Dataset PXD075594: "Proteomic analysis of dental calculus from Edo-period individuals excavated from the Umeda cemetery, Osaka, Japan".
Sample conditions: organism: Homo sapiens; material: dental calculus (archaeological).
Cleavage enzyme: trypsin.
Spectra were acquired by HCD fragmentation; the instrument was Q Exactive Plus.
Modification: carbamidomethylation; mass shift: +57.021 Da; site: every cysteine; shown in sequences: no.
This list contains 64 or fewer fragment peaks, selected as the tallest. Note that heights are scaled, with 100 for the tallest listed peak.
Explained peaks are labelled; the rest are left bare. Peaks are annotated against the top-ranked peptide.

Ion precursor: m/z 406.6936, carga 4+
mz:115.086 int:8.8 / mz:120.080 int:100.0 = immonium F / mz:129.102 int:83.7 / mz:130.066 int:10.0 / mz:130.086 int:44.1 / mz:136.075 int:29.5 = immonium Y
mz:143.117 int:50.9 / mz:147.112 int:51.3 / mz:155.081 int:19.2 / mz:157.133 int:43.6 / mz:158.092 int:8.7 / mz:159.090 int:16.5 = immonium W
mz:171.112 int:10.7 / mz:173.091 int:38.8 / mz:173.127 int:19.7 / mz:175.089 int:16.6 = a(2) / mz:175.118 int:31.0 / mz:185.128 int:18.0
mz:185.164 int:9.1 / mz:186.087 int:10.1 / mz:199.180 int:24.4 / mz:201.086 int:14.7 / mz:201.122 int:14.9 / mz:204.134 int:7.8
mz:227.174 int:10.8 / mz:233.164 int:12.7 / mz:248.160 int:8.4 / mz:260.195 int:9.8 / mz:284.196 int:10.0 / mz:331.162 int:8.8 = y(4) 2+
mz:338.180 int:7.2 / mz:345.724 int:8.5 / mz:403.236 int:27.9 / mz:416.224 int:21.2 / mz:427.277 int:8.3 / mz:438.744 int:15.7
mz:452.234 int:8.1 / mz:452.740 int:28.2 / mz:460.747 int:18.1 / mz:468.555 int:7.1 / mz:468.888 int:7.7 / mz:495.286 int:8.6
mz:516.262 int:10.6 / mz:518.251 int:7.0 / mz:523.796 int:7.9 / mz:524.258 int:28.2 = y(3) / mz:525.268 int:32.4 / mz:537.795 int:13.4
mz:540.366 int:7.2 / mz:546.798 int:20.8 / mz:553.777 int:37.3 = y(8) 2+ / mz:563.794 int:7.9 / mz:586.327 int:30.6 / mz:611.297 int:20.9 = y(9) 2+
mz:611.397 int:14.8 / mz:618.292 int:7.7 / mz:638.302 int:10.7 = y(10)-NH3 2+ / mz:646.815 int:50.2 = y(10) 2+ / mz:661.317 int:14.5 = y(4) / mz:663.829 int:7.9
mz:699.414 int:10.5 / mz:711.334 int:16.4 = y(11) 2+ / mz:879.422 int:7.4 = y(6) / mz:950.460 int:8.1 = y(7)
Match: MAEAN(deam)RAFAHYRW
Match probability: 99%
Alternative assignments: n/a
Chemical formula: C73H102N22O19S
Calculated mass: 1622.7412 Da
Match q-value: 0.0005
Neutral mass: 1622.745 Da